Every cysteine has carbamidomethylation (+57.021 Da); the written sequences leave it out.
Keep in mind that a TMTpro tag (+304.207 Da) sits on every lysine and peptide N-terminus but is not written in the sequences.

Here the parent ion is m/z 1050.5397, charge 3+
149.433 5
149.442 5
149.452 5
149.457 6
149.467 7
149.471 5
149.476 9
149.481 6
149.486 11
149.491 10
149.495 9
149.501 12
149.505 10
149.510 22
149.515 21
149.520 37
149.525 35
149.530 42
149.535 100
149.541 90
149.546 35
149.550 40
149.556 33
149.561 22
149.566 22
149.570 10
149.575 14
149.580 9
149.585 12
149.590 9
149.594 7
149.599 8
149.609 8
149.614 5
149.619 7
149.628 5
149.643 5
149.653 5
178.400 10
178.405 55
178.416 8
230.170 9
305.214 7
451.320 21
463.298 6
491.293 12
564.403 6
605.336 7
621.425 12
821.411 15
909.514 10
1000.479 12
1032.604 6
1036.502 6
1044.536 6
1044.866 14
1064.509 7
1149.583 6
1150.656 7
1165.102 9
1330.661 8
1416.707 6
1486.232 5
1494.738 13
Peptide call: WNTDNTLGTEIAIEDQICQGLK + a sodium ion in place of a proton (+21.982 Da) (site open) - 0.40
Measured neutral mass: 3148.597 Da
Fragment assignments: y1 (451.320); b4 (821.411); prec-NH3³⁺ (1044.866); b1 (491.293); y3 (621.425); y5 (909.514); y18²⁺ (1165.102); whole tag (305.214); b2 (605.336); y7 (1150.656); y2 (564.403); b6 (1036.502); prec-H2O³⁺ (1044.536); y9 (1416.707); b7 (1149.583); a1 (463.298)

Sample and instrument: organism=Homo sapiens. Protease used: trypsin. For these measurements the instrument was Orbitrap Fusion Lumos and fragmentation was done by HCD.